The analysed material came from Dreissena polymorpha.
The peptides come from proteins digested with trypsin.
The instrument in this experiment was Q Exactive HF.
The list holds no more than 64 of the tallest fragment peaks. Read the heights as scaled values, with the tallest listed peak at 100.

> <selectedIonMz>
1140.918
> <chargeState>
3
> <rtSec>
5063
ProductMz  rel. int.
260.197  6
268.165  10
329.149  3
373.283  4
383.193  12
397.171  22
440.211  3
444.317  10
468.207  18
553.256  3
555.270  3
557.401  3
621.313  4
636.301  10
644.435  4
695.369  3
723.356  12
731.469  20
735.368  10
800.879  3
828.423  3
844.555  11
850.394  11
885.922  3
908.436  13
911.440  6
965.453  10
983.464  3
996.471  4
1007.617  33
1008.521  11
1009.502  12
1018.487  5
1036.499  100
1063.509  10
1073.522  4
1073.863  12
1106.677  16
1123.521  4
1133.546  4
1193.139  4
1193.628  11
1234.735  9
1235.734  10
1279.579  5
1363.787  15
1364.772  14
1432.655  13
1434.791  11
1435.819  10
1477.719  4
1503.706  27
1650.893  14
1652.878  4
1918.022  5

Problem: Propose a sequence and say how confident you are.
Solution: LGGGMHGLGQGAPPSDAPAVDTAEQVYISSLALLK
Certainty: 99%

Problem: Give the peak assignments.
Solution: 260.197 (y_2); 268.165 (int(PAV)); 373.283 (y_3); 383.193 (int(PAVD)); 397.171 (int(PPSD)); 444.317 (y_4); 468.207 (int(PPSDA)); 553.256 (b_6); 557.401 (y_5); 644.435 (y_6); 695.369 (a_8); 723.356 (b_8); 731.469 (y_7); 800.879 (b_18²⁺); 844.555 (y_8); 885.922 (b_20²⁺); 908.436 (b_10); 965.453 (b_11); 1007.617 (y_9); 1018.487 (b_12-H2O); 1036.499 (b_12); 1106.677 (y_10); 1133.546 (b_13); 1193.139 (y_23²⁺); 1234.735 (y_11); 1235.734 (y_11 13C); 1363.787 (y_12); 1432.655 (b_16); 1503.706 (b_17); 1650.893 (y_15); 1918.022 (y_18)